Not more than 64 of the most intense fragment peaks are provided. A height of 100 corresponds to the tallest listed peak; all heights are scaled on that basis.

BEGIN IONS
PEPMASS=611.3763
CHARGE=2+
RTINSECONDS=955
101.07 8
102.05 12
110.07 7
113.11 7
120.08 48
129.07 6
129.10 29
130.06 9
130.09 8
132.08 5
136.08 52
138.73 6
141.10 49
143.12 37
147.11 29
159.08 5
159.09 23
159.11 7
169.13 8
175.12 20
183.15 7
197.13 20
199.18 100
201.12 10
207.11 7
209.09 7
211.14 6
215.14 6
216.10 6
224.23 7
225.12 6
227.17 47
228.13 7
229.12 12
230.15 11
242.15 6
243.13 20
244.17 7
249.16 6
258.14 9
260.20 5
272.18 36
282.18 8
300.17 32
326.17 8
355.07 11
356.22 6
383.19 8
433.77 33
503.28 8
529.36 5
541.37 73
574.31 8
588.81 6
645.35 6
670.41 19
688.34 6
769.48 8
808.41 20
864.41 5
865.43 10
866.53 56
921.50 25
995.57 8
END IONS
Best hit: LLEPVEPALLK, confident, 99%
Mods: none; Chemical formula: C58H100N12O16; Theoretical neutral mass: 1220.7380 Da; Mass error: +0.0 ppm; Intensity explained: 41%; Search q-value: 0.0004; From protein: Probable serine/threonine-protein kinase mkcB (mkcB, Q9NGW9); Organism: Dictyostelium discoideum; Observed mass: 1220.738 Da; Order not fixed by the main ion series: P7-L9
Labelled peaks: y(1) 147.11, y(2) 260.20, y(5) 541.37, y(6) 670.41, y(7) 769.48, y(8) 866.53, y(8)^2 433.77, y(9) 995.57, b(2) 227.17, b(3) 356.22, y(1)-18 129.10, y(1)-17 130.09, a(2) 199.18, int(PAL) 282.18, int(EPV) 326.17, E immonium 102.05

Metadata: The study covers Dictyostelium discoideum and Salmonella enterica subsp. enterica serovar Typhimurium str. 14028S. Proteolysis: trypsin. The instrument was Q Exactive, and the fragmentation method was HCD.